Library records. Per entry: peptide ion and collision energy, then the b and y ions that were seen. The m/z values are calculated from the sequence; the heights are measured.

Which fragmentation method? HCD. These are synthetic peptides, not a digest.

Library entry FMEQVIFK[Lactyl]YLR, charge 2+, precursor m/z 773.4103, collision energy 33
175.119	25	y1
279.116	26	b2
288.203	7	y2
399.729	2	y5++
408.159	12	b3
451.266	16	y3
536.217	9	b4
634.356	3	y9++
635.286	4	b5
651.382	23	y4
798.451	66	y5
911.535	100	y6
1010.603	51	y7
1138.662	33	y8
1267.704	53	y9
1398.745	7	y10

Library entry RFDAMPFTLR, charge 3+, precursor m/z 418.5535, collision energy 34
175.119	23	y1
288.203	5	y2
304.177	3	b2
317.190	9	y5++
389.251	24	y3
419.204	100	b3
490.241	72	b4
536.319	36	y4
540.271	1	b9++
621.281	21	b5
633.372	58	y5

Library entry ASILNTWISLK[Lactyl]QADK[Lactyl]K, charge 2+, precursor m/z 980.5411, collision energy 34
147.113	13	y1
159.076	7	b2
272.160	40	b3
347.229	79	y2
385.245	8	b4
462.256	31	y3
499.287	4	b5
533.293	42	y4
600.335	11	b6
661.352	33	y5
786.414	4	b7
861.468	53	y6
974.552	27	y7
1061.584	100	y8
1174.668	48	y9
1360.747	27	y10
1461.795	16	y11
1575.838	13	y12

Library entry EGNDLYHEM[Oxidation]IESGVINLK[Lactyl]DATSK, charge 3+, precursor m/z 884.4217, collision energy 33
147.113	49	y1
187.071	6	b2
234.145	22	y2
301.114	8	b3
335.193	24	y3
406.230	24	y4
416.141	7	b4
521.257	37	y5
529.225	4	b5
553.216	6	b9++
609.758	9	b10++
674.280	10	b11++
721.373	58	y6
829.348	9	b7
834.457	38	y7
948.500	100	y8
958.390	11	b8
980.488	6	y17++
1061.584	69	y9
1105.426	25	b9
1217.674	15	y11
1218.510	14	b10
1304.706	17	y12
1347.552	9	b11
1491.606	9	b13
1590.674	8	b14